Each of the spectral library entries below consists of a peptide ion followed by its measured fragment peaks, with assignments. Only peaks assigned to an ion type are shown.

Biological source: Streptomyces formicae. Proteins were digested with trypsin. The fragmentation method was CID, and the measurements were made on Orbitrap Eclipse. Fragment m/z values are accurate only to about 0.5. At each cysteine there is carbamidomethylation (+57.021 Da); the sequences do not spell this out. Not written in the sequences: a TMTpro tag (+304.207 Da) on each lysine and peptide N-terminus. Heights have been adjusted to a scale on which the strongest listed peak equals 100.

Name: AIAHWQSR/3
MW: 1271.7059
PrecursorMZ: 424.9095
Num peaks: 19
175.06 12 y1
262.12 7 y2
349.22 50 b4++
357.18 35 y5++
376.14 8 b1
390.12 30 y3
391.17 10 y3 13C
393.17 13 y6++
419.20 18 precursor-H2O+++
489.29 27 b2
490.24 7 b2 13C
558.28 7 y4-H2O
559.24 23 y4-NH3
560.32 100 b3
561.40 26 b3 13C
576.28 88 y4
577.24 39 y4 13C
697.41 7 b4
713.25 10 y5
Chance of being right: 0.99